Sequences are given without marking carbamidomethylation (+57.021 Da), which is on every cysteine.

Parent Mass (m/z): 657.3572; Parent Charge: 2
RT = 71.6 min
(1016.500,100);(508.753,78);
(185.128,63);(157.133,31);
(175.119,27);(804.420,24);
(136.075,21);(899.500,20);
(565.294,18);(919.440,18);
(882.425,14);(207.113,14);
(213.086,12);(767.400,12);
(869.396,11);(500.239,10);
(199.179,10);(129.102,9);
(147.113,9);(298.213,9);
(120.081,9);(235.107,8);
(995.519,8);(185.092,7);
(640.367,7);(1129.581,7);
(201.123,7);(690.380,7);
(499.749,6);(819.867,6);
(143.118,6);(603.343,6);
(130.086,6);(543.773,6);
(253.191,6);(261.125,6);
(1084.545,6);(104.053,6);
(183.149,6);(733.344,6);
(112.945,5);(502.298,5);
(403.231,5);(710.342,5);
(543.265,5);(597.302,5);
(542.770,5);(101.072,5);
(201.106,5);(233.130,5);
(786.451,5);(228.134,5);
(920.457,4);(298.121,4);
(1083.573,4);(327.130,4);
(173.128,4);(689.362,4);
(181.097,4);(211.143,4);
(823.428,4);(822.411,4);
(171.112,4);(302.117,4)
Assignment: ALLPDNSTVLDR
Match probability: 99%
PTMs: none | Precursor error: +0.9 ppm | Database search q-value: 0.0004 | Measured neutral mass: 1312.700 Da | Residues whose order the peaks leave open: A1-L2, L10-D11
Labelled peaks:
157.133 a2
173.128 internal-TV-CO
175.119 y1
183.149 internal-LP-CO
185.092 internal-PD-CO
185.128 b2
201.123 internal-TV
211.143 internal-LP
213.086 internal-PD
298.213 b3
327.130 internal-PDN
403.231 y3
499.749 y9-H2O^2+
500.239 y9-NH3^2+
502.298 y4
508.753 y9^2+
565.294 y10^2+
603.343 y5
690.380 y6
804.420 y7
919.440 y8
1016.500 y9
1129.581 y10

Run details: The sample material stems from Marchantia polymorpha. Conditions of this sample: run type: fraction series; material: thallus with rhizoids; pooled conditions: Tak-1, Tak-2, Mpfer-1, Mpmri-1; extract: strong cation exchange fractionation; fraction: SCX fraction 5. The enzyme used for digestion was trypsin. Fragmentation by HCD; spectra measured on Q Exactive Plus.